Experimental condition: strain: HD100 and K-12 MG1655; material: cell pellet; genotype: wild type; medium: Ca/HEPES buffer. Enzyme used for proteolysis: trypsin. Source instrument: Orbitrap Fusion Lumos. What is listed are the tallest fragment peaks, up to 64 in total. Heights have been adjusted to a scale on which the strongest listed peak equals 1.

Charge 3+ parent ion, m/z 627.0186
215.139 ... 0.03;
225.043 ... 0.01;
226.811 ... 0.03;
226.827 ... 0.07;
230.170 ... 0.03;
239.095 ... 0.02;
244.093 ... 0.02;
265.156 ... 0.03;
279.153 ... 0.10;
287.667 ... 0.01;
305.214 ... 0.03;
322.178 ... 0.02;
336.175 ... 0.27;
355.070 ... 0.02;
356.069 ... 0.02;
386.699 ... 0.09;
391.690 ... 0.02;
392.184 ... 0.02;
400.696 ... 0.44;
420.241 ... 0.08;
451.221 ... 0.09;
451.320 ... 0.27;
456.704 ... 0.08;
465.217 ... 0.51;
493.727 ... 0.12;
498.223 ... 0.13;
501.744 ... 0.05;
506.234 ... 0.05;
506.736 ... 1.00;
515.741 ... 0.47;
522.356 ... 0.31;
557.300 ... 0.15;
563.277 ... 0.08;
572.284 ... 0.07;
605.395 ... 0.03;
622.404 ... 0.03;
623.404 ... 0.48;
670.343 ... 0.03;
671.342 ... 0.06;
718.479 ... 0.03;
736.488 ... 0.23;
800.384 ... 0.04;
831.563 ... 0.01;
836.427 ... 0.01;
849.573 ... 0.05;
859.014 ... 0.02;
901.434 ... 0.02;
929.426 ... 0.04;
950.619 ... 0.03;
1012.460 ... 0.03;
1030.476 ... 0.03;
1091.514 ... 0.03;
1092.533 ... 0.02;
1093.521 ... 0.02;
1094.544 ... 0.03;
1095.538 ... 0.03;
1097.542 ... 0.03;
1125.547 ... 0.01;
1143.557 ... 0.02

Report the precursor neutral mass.
It is 1878.034 Da, since (m/z − 1.00728) × 3 gives that value.

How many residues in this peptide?
11 residues in total.

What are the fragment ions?
y1 at 451.320, y2 at 522.356, y3 at 623.404, y4 at 736.488, y5 at 849.573, y6 at 950.619, b1 at 420.241, b2 at 557.300, b2 2+ at 279.153, b3 at 671.342, b3 2+ at 336.175, b4 at 800.384, b4 2+ at 400.696, b5 at 929.426, b5 2+ at 465.217, b6 at 1030.476, b6 2+ at 515.741, b7 at 1143.557, b7 2+ at 572.284, y3-H2O at 605.395, y4-H2O at 718.479, y5-H2O at 831.563, b4-H2O 2+ at 391.690, b4-NH3 2+ at 392.184, b5-NH3 2+ at 456.704, b6-H2O at 1012.460, b6-H2O 2+ at 506.736, b7-H2O at 1125.547, b7-H2O 2+ at 563.277, b9-H2O 2+ at 670.343, a5 at 901.434, internal TL at 215.139, internal NE at 244.093, intact tag at 305.214

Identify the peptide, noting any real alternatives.
[TMTpro]-DHNEETLLTAK[TMTpro], almost certain, 99%

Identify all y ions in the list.
y1, y2, y3, y4, y5 and y6.

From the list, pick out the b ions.
b1, b2, b3, b4, b5, b6 and b7.